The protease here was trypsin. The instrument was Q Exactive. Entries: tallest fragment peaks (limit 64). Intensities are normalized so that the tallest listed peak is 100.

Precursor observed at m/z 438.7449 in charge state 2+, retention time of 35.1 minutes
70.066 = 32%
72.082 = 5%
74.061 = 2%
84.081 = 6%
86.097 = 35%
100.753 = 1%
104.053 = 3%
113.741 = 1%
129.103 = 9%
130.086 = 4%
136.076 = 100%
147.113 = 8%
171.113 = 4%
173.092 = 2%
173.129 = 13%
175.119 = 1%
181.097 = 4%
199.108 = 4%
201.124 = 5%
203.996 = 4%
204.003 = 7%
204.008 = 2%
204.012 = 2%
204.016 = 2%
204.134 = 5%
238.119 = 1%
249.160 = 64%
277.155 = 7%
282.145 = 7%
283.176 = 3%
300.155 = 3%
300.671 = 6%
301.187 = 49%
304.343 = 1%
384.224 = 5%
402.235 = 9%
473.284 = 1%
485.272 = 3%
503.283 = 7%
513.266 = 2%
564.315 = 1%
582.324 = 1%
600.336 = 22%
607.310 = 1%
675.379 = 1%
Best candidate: YLPTTPGK 0.99
Elemental formula: C41H65N9O12
Calculated monoisotopic mass: 875.4753 Da
Precursor error: -0.0 ppm
Matched intensity: 87%
Cleavages seen: 6 of 7
Observed mass: 875.475 Da
Identified fragments:
  136.08 immonium Y
  249.16 a2
  301.19 y3
  86.10 immonium L/I
  70.07 immonium P
  600.34 y6
  402.24 y4
  129.10 y1-18
  147.11 y1
  503.28 y5
  282.15 int. PTT-18
  277.16 b2
  300.67 y6^2
  84.08 immonium K-17
  204.13 y2
  384.22 y4-18
  181.10 int. PT-18
  130.09 y1-17
  171.11 int. PT-28
  199.11 int. PT
  283.18 y3-18
  300.16 int. PTT
  485.27 y5-18
  74.06 immonium T
  582.32 y6-18